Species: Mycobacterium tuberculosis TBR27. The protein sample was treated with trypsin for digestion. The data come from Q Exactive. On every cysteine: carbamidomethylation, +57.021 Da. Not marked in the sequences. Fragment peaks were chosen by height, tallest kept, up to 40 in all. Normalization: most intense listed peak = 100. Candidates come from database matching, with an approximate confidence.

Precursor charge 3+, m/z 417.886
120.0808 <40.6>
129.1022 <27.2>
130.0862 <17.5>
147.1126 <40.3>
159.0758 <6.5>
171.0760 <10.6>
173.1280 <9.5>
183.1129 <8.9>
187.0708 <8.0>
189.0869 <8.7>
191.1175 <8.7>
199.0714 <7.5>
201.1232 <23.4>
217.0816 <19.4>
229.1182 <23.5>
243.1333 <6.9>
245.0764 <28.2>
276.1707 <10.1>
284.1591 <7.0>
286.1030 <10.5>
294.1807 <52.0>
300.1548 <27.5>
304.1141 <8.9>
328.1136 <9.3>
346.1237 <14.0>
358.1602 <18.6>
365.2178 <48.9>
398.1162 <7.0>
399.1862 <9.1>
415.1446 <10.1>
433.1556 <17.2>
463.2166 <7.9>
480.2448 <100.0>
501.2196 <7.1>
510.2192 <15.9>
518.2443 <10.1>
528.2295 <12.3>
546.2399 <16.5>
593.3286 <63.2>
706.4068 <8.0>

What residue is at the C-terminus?
Lysine [K].

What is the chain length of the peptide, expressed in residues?
Residues: 11.

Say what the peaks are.
| m/z | ion |
|---|---|
| 147.1126 | y1 +K |
| 294.1807 | y2 +F |
| 365.2178 | y3 +A |
| 183.1129 | y3^2+ |
| 480.2448 | y4 +D |
| 593.3286 | y5 +L |
| 706.4068 | y6 +L |
| 201.1232 | b2 +LS |
| 546.2399 | b5 +TDE |
| 129.1022 | y1-H2O |
| 130.0862 | y1-NH3 |
| 276.1707 | y2-H2O |
| 463.2166 | y4-NH3 |
| 284.1591 | b3-H2O |
| 399.1862 | b4-H2O |
| 528.2295 | b5-H2O |
| 173.1280 | a2 |
| 518.2443 | a5 |
| 159.0758 | int. DA-CO |
| 171.0760 | int. ST-H2O |
| 187.0708 | int. DA |
| 189.0869 | int. ST |
| 199.0714 | int. TD-H2O |
| 217.0816 | int. TD |
| 229.1182 | int. LD |
| 243.1333 | int. EL |
| 245.0764 | int. DE |
| 286.1030 | int. STD-H2O |
| 300.1548 | int. LDA |
| 304.1141 | int. STD |
| 328.1136 | int. TDE-H2O |
| 346.1237 | int. TDE |
| 358.1602 | int. DEL |
| 433.1556 | int. STDE |
| 120.0808 | imm. F |

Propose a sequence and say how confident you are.
LSTDELLDAFK
Confidence: near certain

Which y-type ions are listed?
y1, y2, y3, y4, y5 and y6.

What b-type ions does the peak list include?
b2 and b5.

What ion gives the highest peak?
At m/z 480.2448: y4, corresponding to the last 4 residues (DAFK), charge 1+.

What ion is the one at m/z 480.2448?
The signal at m/z 480.2448 is annotated y4: the last 4 residues (DAFK), charge 1+.